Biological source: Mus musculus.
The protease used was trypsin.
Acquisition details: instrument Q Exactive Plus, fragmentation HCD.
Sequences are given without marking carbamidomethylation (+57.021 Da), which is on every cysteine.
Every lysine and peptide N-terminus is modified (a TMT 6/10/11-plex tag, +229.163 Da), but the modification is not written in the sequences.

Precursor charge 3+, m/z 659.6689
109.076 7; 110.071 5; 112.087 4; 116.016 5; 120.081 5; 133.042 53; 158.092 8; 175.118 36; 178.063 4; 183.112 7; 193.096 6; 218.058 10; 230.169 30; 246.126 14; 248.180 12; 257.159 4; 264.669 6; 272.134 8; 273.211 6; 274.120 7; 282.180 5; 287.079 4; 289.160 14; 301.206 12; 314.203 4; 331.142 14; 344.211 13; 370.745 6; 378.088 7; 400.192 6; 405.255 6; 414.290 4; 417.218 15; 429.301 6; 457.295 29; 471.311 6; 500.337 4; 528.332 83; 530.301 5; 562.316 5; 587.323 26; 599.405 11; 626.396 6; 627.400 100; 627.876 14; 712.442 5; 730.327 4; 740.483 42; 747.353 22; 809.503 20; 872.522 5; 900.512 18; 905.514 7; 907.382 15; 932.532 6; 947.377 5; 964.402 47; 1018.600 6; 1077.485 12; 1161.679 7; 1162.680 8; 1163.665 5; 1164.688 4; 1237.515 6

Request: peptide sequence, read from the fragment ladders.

A precursor at m/z 659.6689 with charge 3+ means a neutral mass of 1975.985 Da.

From a start of water plus a proton (19.018), the y ions read from the C-terminal end:
y1 175.118: +156.100 = R
y2 289.160: +114.042 = N
y3 417.218: +128.058 = Q
y4 530.301: +113.083 = L/I
y5 587.323: +57.022 = G
y6 747.353: +160.030 = C(+57.02)
y7 907.382: +160.029 = C(+57.02)
y8 964.402: +57.020 = G
y9 1077.485: +113.083 = L/I
y10 1237.515: +160.030 = C(+57.02)
The gap from the last y ion to the whole peptide (MH+) is 739.48, which corresponds to an unread stretch

b-ion ladder, read starting at the N-terminus, from a single proton (1.007):
b1 344.211: +343.204 = N with the terminal +229.16
b2 457.295: +113.084 = L/I
b3 528.332: +71.037 = A
b4 627.400: +99.068 = V
b5 740.483: +113.083 = L/I
b6 900.512: +160.029 = C(+57.02)

The matched sequence, NLAVLCLGCCGLQNR, has a theoretical mass of 1975.996 Da. These steps cannot tell L from I.

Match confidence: high, 99%
Peak labels: 175.118 y1; 289.160 y2; 417.218 y3; 530.301 y4; 587.323 y5; 747.353 y6; 907.382 y7; 964.402 y8; 1077.485 y9; 1237.515 y10; 344.211 b1; 457.295 b2; 528.332 b3; 627.400 b4; 740.483 b5; 900.512 b6; 158.092 y1-NH3; 272.134 y2-NH3; 400.192 y3-NH3; 730.327 y6-NH3; 947.377 y8-NH3; 429.301 a2; 500.337 a3; 599.405 a4; 872.522 a6; 218.058 int. GC; 246.126 int. LC-CO; 274.120 int. LC; 331.142 int. CLG; 378.088 int. GCC; 112.087 imm(R-NH3); 133.042 imm(C(cam)); 230.169 tag ion